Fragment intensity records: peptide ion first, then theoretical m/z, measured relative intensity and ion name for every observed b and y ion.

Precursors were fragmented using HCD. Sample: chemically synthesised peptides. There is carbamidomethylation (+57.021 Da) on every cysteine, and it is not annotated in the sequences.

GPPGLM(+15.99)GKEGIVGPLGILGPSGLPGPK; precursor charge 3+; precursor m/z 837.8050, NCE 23
[147.113]=20 y1
[155.081]=59 b2
[376.719]=55 y8++
[398.240]=190 y4
[422.240]=55 b5
[568.345]=39 y6
[569.275]=94 b6
[576.808]=80 b12++
[605.318]=81 b13++
[651.893]=229 y14++
[653.845]=37 b14++
[680.403]=168 y15++
[710.387]=218 b15++
[729.938]=29 y16++
[738.898]=254 b16++
[752.430]=452 y8
[795.440]=500 b17++
[809.452]=999 y9
[851.982]=471 b18++
[880.492]=259 b19++
[922.536]=455 y10
[972.070]=35 y21++
[1035.620]=98 y11
[1053.540]=84 b11
[1092.641]=179 y12
[1152.608]=165 b12
[1179.167]=181 y25++
[1209.630]=125 b13
[1302.778]=62 y14
[1359.799]=69 y15

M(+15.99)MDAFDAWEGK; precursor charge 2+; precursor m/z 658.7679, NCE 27
[147.113]=73 y1
[204.134]=368 y2
[279.083]=454 b2
[333.177]=256 y3
[394.110]=368 b3
[465.147]=232 b4
[519.256]=243 y4
[590.293]=201 y5
[612.216]=30 b5
[705.320]=427 y6
[727.243]=45 b6
[798.280]=41 b7
[852.389]=534 y7
[923.426]=514 y8
[984.359]=23 b8
[1038.453]=999 y9
[1113.402]=26 b9
[1169.493]=189 y10

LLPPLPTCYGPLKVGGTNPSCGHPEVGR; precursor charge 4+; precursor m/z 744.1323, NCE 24
[175.119]=65 y1
[227.175]=922 b2
[232.140]=29 y2
[279.156]=61 y5++
[324.228]=109 b3
[331.209]=54 y3
[421.281]=35 b4
[456.211]=52 y8++
[499.727]=25 y9++
[508.572]=57 y15+++
[534.365]=60 b5
[548.254]=143 y10++
[551.271]=106 y16+++
[557.304]=424 y5
[605.275]=61 y11++
[621.316]=28 y18+++
[694.363]=299 y6
[712.820]=528 y14++
[751.385]=90 y7
[762.355]=381 y15++
[806.408]=46 b23+++
[814.055]=476 y23+++
[826.402]=59 y16++
[851.749]=73 y24+++
[884.100]=488 y25+++
[911.415]=114 y8
[916.451]=999 y26+++
[1220.578]=39 y23++

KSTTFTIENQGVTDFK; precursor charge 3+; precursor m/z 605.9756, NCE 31
[147.113]=83 y1
[216.134]=11 b2
[294.181]=353 y2
[317.182]=11 b3
[333.676]=25 y6++
[409.208]=111 y3
[418.230]=44 b4
[454.740]=10 b8++
[510.256]=347 y4
[511.761]=13 b9++
[565.298]=147 b5
[575.791]=31 y10++
[604.301]=34 b11++
[609.324]=127 y5
[666.346]=999 y6
[779.430]=270 b7
[794.404]=78 y7
[908.447]=350 y8
[908.472]=350 b8
[1022.515]=64 b9
[1037.490]=104 y9
[1150.574]=13 y10
[1207.595]=11 b11

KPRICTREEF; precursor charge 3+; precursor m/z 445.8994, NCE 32
[166.086]=31 y1
[226.155]=4 b2
[521.285]=4 b8++
[555.772]=13 y8++
[580.273]=4 y4
[585.806]=9 b9++
[604.298]=999 y9++
[681.320]=6 y5
[841.351]=13 y6
[954.435]=25 y7

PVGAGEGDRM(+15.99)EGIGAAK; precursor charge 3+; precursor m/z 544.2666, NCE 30
[145.097]=8 y3++
[147.113]=120 y1
[197.128]=225 b2
[218.150]=69 y2
[254.150]=53 b3
[289.187]=8 y3
[325.187]=26 b4
[346.208]=42 y4
[474.750]=31 y9++
[511.251]=13 b6
[516.314]=18 y6
[532.264]=36 y10++
[560.774]=39 y11++
[586.754]=17 b12++
[643.296]=10 b13++
[645.357]=12 y7
[653.806]=106 y13++
[671.806]=16 b14++
[689.325]=59 y14++
[707.325]=20 b15++
[717.836]=999 y15++
[767.370]=299 y16++

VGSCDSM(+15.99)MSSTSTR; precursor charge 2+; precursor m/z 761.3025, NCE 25
[157.097]=71 b2
[175.119]=136 y1
[244.129]=95 b3
[276.167]=158 y2
[363.199]=360 y3
[404.160]=123 b4
[464.246]=270 y4
[519.187]=437 b5
[551.278]=575 y5
[606.219]=59 b6
[638.310]=999 y6
[639.742]=551 y11++
[683.258]=996 y12++
[711.768]=674 y13++
[753.254]=170 b7
[769.351]=818 y7
[884.295]=205 b8
[916.386]=382 y8
[971.327]=105 b9
[1003.418]=740 y9
[1058.359]=33 b10
[1118.445]=608 y10
[1159.406]=61 b11
[1278.476]=110 y11
[1365.508]=21 y12
[1422.529]=73 y13

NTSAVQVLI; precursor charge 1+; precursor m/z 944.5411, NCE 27
[216.098]=252 b2
[245.186]=65 y2
[303.130]=60 b3
[344.254]=36 y3
[374.167]=557 b4
[472.313]=185 y4
[473.235]=657 b5
[571.381]=30 y5
[601.294]=562 b6
[700.362]=999 b7
[813.446]=262 b8

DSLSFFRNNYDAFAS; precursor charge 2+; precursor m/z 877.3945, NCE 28
[106.050]=53 y1
[177.087]=265 y2
[203.066]=113 b2
[316.150]=143 b3
[324.155]=196 y3
[395.193]=37 y4
[403.182]=207 b4
[510.219]=23 y5
[541.257]=76 b9++
[550.251]=43 b5
[622.788]=168 b10++
[680.302]=734 b11++
[697.319]=29 b6
[715.820]=525 b12++
[789.355]=128 b13++
[824.873]=66 b14++
[853.420]=147 b7
[967.463]=73 b8
[1057.470]=94 y9
[1081.506]=197 b9
[1204.538]=120 y10
[1244.569]=227 b10
[1351.607]=97 y11
[1359.596]=429 b11
[1430.634]=999 b12
[1438.639]=103 y12
[1577.702]=178 b13

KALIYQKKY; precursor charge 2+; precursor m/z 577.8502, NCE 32
[182.081]=805 y1
[200.139]=361 b2
[310.176]=968 y2
[313.223]=521 b3
[365.200]=114 y5++
[421.742]=103 y6++
[426.307]=508 b4
[478.284]=237 y7++
[487.313]=999 b8++
[513.803]=208 y8++
[566.330]=239 y4
[589.371]=217 b5
[717.429]=312 b6
[842.477]=611 y6
[845.524]=941 b7
[955.561]=661 y7
[1026.598]=746 y8

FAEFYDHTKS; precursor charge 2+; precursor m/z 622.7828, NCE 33
[106.050]=20 y1
[219.113]=999 b2
[234.145]=104 y2
[294.143]=8 y5++
[335.193]=100 y3
[348.155]=388 b3
[375.674]=19 y6++
[449.209]=72 y7++
[472.251]=257 y4
[495.224]=33 b4
[513.730]=56 y8++
[549.249]=84 y9++
[570.261]=24 b9++
[587.278]=173 y5
[750.342]=278 y6
[897.410]=371 y7
[910.373]=14 b7
[1011.421]=14 b8
[1026.453]=350 y8
[1097.490]=183 y9

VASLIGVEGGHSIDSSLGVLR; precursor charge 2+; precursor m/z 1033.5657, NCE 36
[171.113]=397 b2
[175.119]=289 y1
[258.145]=819 b3
[288.203]=121 y2
[371.229]=276 b4
[387.271]=36 y3
[444.293]=127 y4
[557.377]=94 y5
[592.325]=97 y11++
[620.836]=36 y12++
[644.409]=74 y6
[649.347]=73 y13++
[713.868]=60 y14++
[731.441]=999 y7
[763.402]=45 y15++
[791.913]=109 y16++
[846.468]=301 y8
[848.455]=138 y17++
[959.552]=233 y9
[1020.547]=44 b11
[1046.584]=494 y10
[1183.643]=242 y11
[1240.664]=147 y12
[1297.686]=579 y13
[1426.729]=489 y14
[1525.797]=127 y15
[1582.818]=671 y16
[1695.902]=129 y17

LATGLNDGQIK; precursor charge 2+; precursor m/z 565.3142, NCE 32
[147.113]=404 y1
[185.128]=946 b2
[260.197]=185 y2
[286.176]=113 b3
[337.677]=23 y6++
[343.198]=72 b4
[394.219]=95 y7++
[422.730]=50 y8++
[445.277]=466 y4
[473.254]=250 y9++
[508.772]=36 y10++
[560.304]=338 y5
[674.347]=962 y6
[787.431]=323 y7
[844.452]=825 y8
[870.432]=66 b9
[945.500]=999 y9
[1016.537]=334 y10

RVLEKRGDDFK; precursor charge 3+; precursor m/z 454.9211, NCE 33
[147.113]=172 y1
[256.177]=11 b2
[294.181]=247 y2
[369.261]=21 b3
[391.753]=18 b6++
[409.208]=9 y3
[420.264]=7 b7++
[433.230]=36 y7++
[477.778]=138 b8++
[497.751]=3 y8++
[498.303]=111 b4
[535.291]=999 b9++
[554.293]=3 y9++
[581.257]=5 y5
[603.828]=4 y10++
[608.825]=65 b10++
[626.398]=15 b5
[737.358]=4 y6